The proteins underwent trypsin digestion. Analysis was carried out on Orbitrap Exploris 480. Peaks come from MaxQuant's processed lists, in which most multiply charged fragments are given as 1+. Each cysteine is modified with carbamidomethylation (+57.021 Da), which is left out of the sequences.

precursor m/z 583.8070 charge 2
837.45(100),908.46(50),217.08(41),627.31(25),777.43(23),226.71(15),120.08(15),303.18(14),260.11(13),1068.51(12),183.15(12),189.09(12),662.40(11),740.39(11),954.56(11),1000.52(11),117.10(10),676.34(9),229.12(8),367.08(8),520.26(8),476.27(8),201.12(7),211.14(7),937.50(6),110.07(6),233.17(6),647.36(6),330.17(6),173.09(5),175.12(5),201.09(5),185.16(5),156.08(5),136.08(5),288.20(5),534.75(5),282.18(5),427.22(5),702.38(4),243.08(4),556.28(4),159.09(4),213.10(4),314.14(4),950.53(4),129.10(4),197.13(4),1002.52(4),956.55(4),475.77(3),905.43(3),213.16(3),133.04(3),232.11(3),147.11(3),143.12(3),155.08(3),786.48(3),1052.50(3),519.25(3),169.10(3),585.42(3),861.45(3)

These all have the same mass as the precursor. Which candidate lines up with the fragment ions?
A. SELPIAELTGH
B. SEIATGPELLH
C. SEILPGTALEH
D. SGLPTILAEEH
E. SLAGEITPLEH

A (SELPIAELTGH).

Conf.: 99%
Peak annotations: y8 (837.45), b2 (217.08), y6 (627.31), a2 (189.09), b7 (740.39), immonium H (110.07), b3 (330.17), y1 (156.08), internal-PIA (282.18), b4 (427.22), y5 (556.28), y2 (213.10), y3 (314.14), y9 (950.53), y9^2 (475.77)